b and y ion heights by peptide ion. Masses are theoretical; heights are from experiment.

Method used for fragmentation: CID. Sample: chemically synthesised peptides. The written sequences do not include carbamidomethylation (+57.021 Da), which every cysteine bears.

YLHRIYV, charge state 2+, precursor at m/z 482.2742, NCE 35
277.15; 160 <b2>
281.15; 130 <y2>
285.66; 849 <b4++>
342.20; 100 <b5++>
344.20; 999 <y5++>
394.23; 40 <y3>
400.74; 280 <y6++>
414.21; 210 <b3>
423.73; 939 <b6++>
550.33; 200 <y4>
570.31; 110 <b4>
683.40; 280 <b5>
687.39; 609 <y5>
800.48; 40 <y6>
846.46; 110 <b6>

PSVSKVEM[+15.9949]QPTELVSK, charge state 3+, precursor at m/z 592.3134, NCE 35
185.09; 50 <b2>
234.14; 60 <y2>
284.16; 30 <b3>
333.21; 30 <y3>
371.19; 30 <b4>
387.22; 80 <y7++>
437.72; 20 <b8++>
446.30; 110 <y4>
501.75; 70 <b9++>
524.77; 50 <y9++>
550.28; 10 <b10++>
575.34; 50 <y5>
598.36; 10 <b6>
638.83; 20 <y11++>
665.32; 70 <b12++>
676.39; 50 <y6>
702.87; 70 <y12++>
721.86; 80 <b13++>
727.40; 30 <b7>
746.39; 310 <y13++>
771.40; 30 <b14++>
773.44; 430 <y7>
795.92; 609 <y14++>
814.91; 20 <b15++>
839.44; 999 <y15++>
874.43; 30 <b8>
901.50; 40 <y8>
1002.49; 50 <b9>
1048.53; 40 <y9>
1177.58; 30 <y10>
1276.65; 20 <y11>

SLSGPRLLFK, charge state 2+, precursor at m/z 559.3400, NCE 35
201.12; 150 <b2>
288.16; 40 <b3>
294.18; 370 <y2>
299.67; 10 <b6++>
345.18; 10 <b4>
356.21; 20 <b7++>
387.26; 20 <y6++>
407.27; 100 <y3>
412.75; 20 <b8++>
415.77; 170 <y7++>
442.23; 20 <b5>
459.28; 999 <y8++>
486.29; 30 <b9++>
515.82; 160 <y9++>
520.35; 50 <y4>
598.33; 70 <b6>
676.45; 20 <y5>
711.41; 160 <b7>
773.50; 170 <y6>
824.50; 869 <b8>
830.52; 200 <y7>
917.56; 739 <y8>
971.57; 899 <b9>

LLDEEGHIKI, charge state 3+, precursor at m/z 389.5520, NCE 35
227.18; 110 <b2>
260.20; 10 <y2>
284.18; 20 <y5++>
348.71; 10 <y6++>
373.28; 10 <y3>
413.23; 20 <y7++>
471.24; 999 <b4>
518.28; 20 <b9++>
527.28; 320 <y9++>

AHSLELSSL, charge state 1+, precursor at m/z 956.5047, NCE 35
296.14; 40 <b3>
409.22; 50 <b4>
419.25; 20 <y4>
538.26; 400 <b5>
548.29; 20 <y5>
651.35; 999 <b6>
661.38; 50 <y6>
738.38; 709 <b7>
748.41; 80 <y7>
825.41; 569 <b8>
885.47; 30 <y8>

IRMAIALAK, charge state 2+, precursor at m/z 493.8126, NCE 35
147.11; 90 <y1>
218.15; 230 <y2>
258.18; 10 <y5++>
270.19; 60 <b2>
293.70; 30 <y6++>
328.70; 40 <b6++>
331.23; 90 <y3>
385.24; 60 <b7++>
401.23; 50 <b3>
402.27; 100 <y4>
420.76; 40 <b8++>
437.27; 60 <y8++>
472.27; 300 <b4>
515.36; 40 <y5>
585.35; 150 <b5>
586.39; 100 <y6>
656.39; 460 <b6>
717.43; 140 <y7>
769.48; 849 <b7>
840.51; 999 <b8>

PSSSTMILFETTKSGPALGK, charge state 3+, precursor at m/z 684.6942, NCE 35
317.22; 10 <y3>
359.16; 10 <b4>
379.23; 10 <y8++>
460.20; 20 <b5>
480.28; 50 <y10++>
485.31; 30 <y5>
542.33; 60 <y6>
544.80; 30 <y11++>
591.24; 40 <b6>
618.34; 110 <y12++>
629.36; 160 <y7>
674.88; 150 <y13++>
704.33; 40 <b7>
731.42; 160 <y14++>
757.46; 40 <y8>
796.94; 170 <y15++>
817.41; 50 <b8>
847.46; 220 <y16++>
858.50; 40 <y9>
868.43; 10 <b17++>
890.98; 200 <y17++>
924.97; 10 <b18++>
934.50; 999 <y18++>
953.48; 10 <b19++>
959.55; 80 <y10>
964.48; 30 <b9>
978.01; 749 <y19++>
1088.59; 40 <y11>
1093.52; 20 <b10>
1235.66; 40 <y12>
1348.75; 20 <y13>